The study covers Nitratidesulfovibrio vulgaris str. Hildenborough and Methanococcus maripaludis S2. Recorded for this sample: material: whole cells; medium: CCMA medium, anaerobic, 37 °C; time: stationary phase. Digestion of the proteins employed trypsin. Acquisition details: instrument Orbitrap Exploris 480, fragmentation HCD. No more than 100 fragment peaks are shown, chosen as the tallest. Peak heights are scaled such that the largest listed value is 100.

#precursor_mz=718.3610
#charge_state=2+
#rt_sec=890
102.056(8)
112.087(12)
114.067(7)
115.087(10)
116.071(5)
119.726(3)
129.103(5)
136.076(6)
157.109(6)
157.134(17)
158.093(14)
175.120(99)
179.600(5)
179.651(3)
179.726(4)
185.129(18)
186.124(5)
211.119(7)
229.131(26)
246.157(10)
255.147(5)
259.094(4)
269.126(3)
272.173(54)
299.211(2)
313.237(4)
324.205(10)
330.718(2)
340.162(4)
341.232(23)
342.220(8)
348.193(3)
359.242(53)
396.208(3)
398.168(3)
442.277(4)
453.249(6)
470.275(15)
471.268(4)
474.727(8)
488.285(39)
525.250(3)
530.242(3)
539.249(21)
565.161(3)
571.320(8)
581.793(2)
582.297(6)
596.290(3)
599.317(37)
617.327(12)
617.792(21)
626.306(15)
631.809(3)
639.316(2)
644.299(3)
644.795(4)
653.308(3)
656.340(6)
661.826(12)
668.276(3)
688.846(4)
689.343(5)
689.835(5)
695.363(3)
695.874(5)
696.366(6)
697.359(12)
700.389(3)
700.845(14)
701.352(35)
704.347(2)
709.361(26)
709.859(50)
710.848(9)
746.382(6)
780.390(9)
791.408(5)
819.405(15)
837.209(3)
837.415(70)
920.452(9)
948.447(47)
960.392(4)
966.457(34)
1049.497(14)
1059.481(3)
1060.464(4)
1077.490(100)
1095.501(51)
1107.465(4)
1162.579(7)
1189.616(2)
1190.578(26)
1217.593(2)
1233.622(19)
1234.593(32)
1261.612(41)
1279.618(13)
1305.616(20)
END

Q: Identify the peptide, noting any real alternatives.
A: IAREEGYEEIAR - 90%

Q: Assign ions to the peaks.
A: 102.06 is imm. E, 112.09 is imm. R-NH3, 136.08 is imm. Y, 157.11 is y1-H2O, 157.13 is a2, 158.09 is y1-NH3, 175.12 is y1, 185.13 is b2, 229.13 is y2-NH3, 246.16 is y2, 259.09 is internal EE, 313.24 is a3, 324.21 is b3-NH3, 341.23 is b3, 359.24 is y3, 442.28 is a4, 453.25 is b4-NH3, 470.28 is b4, 474.73 is b8²⁺, 488.29 is y4, 530.24 is b9-H2O²⁺, 539.25 is b9²⁺, 571.32 is a5, 582.30 is b5-NH3, 599.32 is b5, 617.33 is y5, 617.79 is y10-NH3²⁺, 626.31 is y10²⁺, 639.32 is b6-NH3, 653.31 is y11-NH3²⁺, 656.34 is b6, 661.83 is y11²⁺, 709.36 is prec-H2O²⁺, 709.86 is prec-NH3²⁺, 780.39 is y6, 791.41 is a7, 819.41 is b7, 837.42 is y7, 920.45 is a8, 948.45 is b8, 966.46 is y8, 1049.50 is a9, 1059.48 is b9-H2O, 1060.46 is b9-NH3, 1077.49 is b9, 1095.50 is y9, 1162.58 is a10, 1190.58 is b10, 1233.62 is a11, 1261.61 is b11, 1305.62 is y11-NH3

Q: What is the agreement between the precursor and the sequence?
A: Expected m/z 718.3624; deviation -2.0 ppm.

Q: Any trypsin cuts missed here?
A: Missed cleavage count: 1; located after R3.

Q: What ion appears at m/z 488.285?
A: Assignment for m/z 488.285: y4, i.e. the last 4 residues (EIAR), charge 1+.